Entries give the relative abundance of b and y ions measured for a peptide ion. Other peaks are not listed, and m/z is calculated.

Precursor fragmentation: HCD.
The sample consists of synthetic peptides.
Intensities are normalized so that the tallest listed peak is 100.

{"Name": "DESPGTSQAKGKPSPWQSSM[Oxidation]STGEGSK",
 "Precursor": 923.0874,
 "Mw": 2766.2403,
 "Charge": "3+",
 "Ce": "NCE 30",
 "data": {"147.113": [6.7, "y1"],"234.145": [13.3, "y2"],"245.077": [100.0, "b2"],"291.166": [40.0, "y3"],"332.109": [26.7, "b3"],"477.230": [6.7, "y5"],"665.310": [6.7, "y7"],"699.304": [46.7, "y13++"],"873.358": [6.7, "b9"],"883.904": [26.7, "y17++"],"891.426": [6.7, "b17++"],"899.378": [13.3, "y9"],"947.952": [26.7, "y18++"],"983.470": [20.0, "y19++"],"986.410": [60.0, "y10"],"1047.500": [13.3, "y20++"],"1091.016": [26.7, "y21++"],"1114.468": [13.3, "y11"],"1170.050": [13.3, "y23++"],"1186.570": [66.7, "b12"],"1218.577": [60.0, "y24++"],"1262.093": [13.3, "y25++"],"1397.600": [13.3, "y13"],"1581.685": [13.3, "y15"]}}

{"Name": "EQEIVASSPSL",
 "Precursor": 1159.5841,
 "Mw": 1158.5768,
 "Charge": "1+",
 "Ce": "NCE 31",
 "data": {"219.134": [12.0, "y2"],"258.108": [59.8, "b2"],"316.187": [92.4, "y3"],"387.151": [100.0, "b3"],"403.219": [23.9, "y4"],"500.235": [62.0, "b4"],"599.304": [35.9, "b5"],"670.341": [29.3, "b6"]}}

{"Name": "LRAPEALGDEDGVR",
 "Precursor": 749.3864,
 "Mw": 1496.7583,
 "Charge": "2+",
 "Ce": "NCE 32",
 "data": {"175.119": [60.0, "y1"],"270.192": [20.0, "b2"],"331.209": [100.0, "y3"],"567.325": [10.0, "b5"],"575.278": [40.0, "y5"],"923.495": [40.0, "b9"],"931.448": [20.0, "y9"],"1157.543": [20.0, "y11"],"1167.564": [60.0, "b11"],"1228.580": [20.0, "y12"]}}

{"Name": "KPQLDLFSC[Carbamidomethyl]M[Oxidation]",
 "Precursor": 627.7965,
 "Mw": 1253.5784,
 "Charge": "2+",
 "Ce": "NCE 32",
 "data": {"166.053": [100.0, "y1"],"226.155": [11.0, "b2"],"326.084": [64.0, "y2"],"354.214": [6.0, "b3"],"413.116": [25.0, "y3"],"465.258": [3.0, "b8++"],"467.298": [9.0, "b4"],"560.184": [6.0, "y4"],"582.325": [15.0, "b5"],"673.268": [1.0, "y5"],"695.409": [34.0, "b6"],"842.477": [41.0, "b7"],"929.509": [29.0, "b8"],"1089.540": [13.0, "b9"]}}

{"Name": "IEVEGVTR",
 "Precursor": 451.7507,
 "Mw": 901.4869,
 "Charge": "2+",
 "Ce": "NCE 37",
 "data": {"175.119": [28.0, "y1"],"243.134": [54.0, "b2"],"276.167": [10.0, "y2"],"342.202": [2.0, "b3"],"375.235": [4.0, "y3"],"432.257": [67.0, "y4"],"561.299": [50.0, "y5"],"660.367": [100.0, "y6"],"789.410": [49.0, "y7"]}}

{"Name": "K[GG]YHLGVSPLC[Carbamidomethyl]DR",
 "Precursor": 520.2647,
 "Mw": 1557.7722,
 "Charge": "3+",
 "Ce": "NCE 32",
 "data": {"136.074": [6.0, "imm. Y"],"175.119": [18.0, "y1"],"272.137": [2.0, "b3++"],"282.134": [2.0, "y4++"],"290.146": [5.0, "y2"],"328.679": [6.0, "b4++"],"330.660": [65.0, "y5++"],"357.190": [9.0, "b5++"],"374.176": [16.0, "y6++"],"406.208": [3.0, "b2"],"406.724": [4.0, "b6++"],"450.177": [48.0, "y3"],"450.240": [6.0, "b7++"],"498.767": [3.0, "b8++"],"543.267": [11.0, "b3"],"563.261": [43.0, "y4"],"577.293": [7.0, "y10++"],"656.351": [11.0, "b4"],"658.824": [1.0, "y11++"],"660.313": [100.0, "y5"],"713.373": [13.0, "b5"],"747.345": [34.0, "y6"],"812.441": [13.0, "b6"],"846.414": [4.0, "y7"],"899.473": [10.0, "b7"],"903.435": [18.0, "y8"],"1016.519": [7.0, "y9"],"1153.578": [1.0, "y10"]}}

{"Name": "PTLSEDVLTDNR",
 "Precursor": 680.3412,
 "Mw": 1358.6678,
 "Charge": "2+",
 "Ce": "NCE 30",
 "data": {"199.108": [62.0, "b2"],"289.162": [55.0, "y2"],"404.189": [10.0, "y3"],"505.237": [30.0, "y4"],"528.266": [16.0, "b5"],"618.321": [54.0, "y5"],"643.293": [16.0, "b6"],"717.389": [21.0, "y6"],"832.416": [43.0, "y7"],"961.458": [38.0, "y8"],"1048.491": [100.0, "y9"],"1161.575": [69.0, "y10"],"1262.622": [39.0, "y11"]}}

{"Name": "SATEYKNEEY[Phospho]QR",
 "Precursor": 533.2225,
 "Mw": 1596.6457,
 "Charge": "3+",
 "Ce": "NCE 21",
 "data": {"159.076": [19.0, "b2"],"260.124": [4.0, "b3"],"389.167": [1.0, "b4"],"523.719": [4.0, "y7++"],"546.207": [4.0, "y3"],"605.250": [24.0, "y8++"],"669.772": [17.0, "y9++"],"675.250": [2.0, "y4"],"712.274": [2.0, "b11++"],"720.296": [100.0, "y10++"],"755.814": [3.0, "y11++"]}}

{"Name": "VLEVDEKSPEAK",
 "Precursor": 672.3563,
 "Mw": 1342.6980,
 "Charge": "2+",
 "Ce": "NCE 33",
 "data": {"147.113": [38.0, "y1"],"213.160": [100.0, "b2"],"218.150": [50.0, "y2"],"342.202": [63.0, "b3"],"394.711": [4.0, "y7++"],"441.271": [6.0, "b4"],"444.245": [68.0, "y4"],"452.225": [9.0, "y8++"],"501.759": [19.0, "y9++"],"531.277": [55.0, "y5"],"556.298": [6.0, "b5"],"566.280": [46.0, "y10++"],"622.822": [51.0, "y11++"],"659.372": [26.0, "y6"],"788.415": [25.0, "y7"],"900.467": [13.0, "b8"],"903.442": [71.0, "y8"],"1002.510": [53.0, "y9"],"1126.563": [7.0, "b10"],"1131.553": [63.0, "y10"],"1244.637": [5.0, "y11"]}}

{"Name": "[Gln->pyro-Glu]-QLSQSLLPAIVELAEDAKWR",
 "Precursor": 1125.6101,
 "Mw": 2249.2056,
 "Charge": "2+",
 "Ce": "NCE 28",
 "data": {"175.119": [8.0, "y1"],"225.123": [3.0, "b2"],"312.155": [11.0, "b3"],"361.198": [12.0, "y2"],"440.214": [86.0, "b4"],"489.293": [7.0, "y3"],"527.246": [100.0, "b5"],"560.330": [31.0, "y4"],"608.820": [1.0, "y10++"],"640.330": [34.0, "b6"],"665.362": [2.0, "y11++"],"675.357": [9.0, "y5"],"749.407": [25.0, "y13++"],"753.414": [23.0, "b7"],"804.400": [8.0, "y6"],"805.949": [6.0, "y14++"],"850.467": [1.0, "b8"],"875.437": [14.0, "y7"],"921.504": [2.0, "b9"],"988.521": [11.0, "y8"],"1034.588": [1.0, "b10"],"1117.564": [17.0, "y9"],"1216.632": [19.0, "y10"],"1329.716": [7.0, "y11"],"1400.753": [4.0, "y12"],"1497.806": [90.0, "y13"],"1610.890": [10.0, "y14"],"1723.974": [1.0, "y15"]}}

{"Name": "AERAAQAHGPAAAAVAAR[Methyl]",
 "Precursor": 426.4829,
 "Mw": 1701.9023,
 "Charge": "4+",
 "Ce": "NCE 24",
 "data": {"166.108": [2.0, "y3++"],"189.135": [5.0, "y1"],"215.642": [8.0, "y4++"],"251.161": [2.0, "y5++"],"260.172": [13.0, "y2"],"331.209": [64.0, "y3"],"401.539": [1.0, "b13+++"],"418.212": [2.0, "b8++"],"430.277": [31.0, "y4"],"446.723": [6.0, "b9++"],"495.249": [1.0, "b10++"],"501.314": [16.0, "y5"],"530.768": [27.0, "b11++"],"566.286": [77.0, "b12++"],"572.352": [2.0, "y6"],"601.805": [100.0, "b13++"],"637.323": [92.0, "b14++"],"686.858": [5.0, "b15++"],"698.358": [2.0, "b7"],"835.417": [4.0, "b8"],"892.438": [2.0, "b9"]}}

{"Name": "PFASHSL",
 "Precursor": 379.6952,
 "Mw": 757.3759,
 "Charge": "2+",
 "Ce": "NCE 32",
 "data": {"110.071": [100.0, "imm. H"],"132.102": [37.0, "y1"],"219.134": [30.0, "y2"],"245.128": [30.0, "b2"],"270.632": [26.0, "b5++"],"314.148": [34.0, "b6++"],"356.193": [55.0, "y3"],"514.262": [45.0, "y5"],"661.330": [63.0, "y6"]}}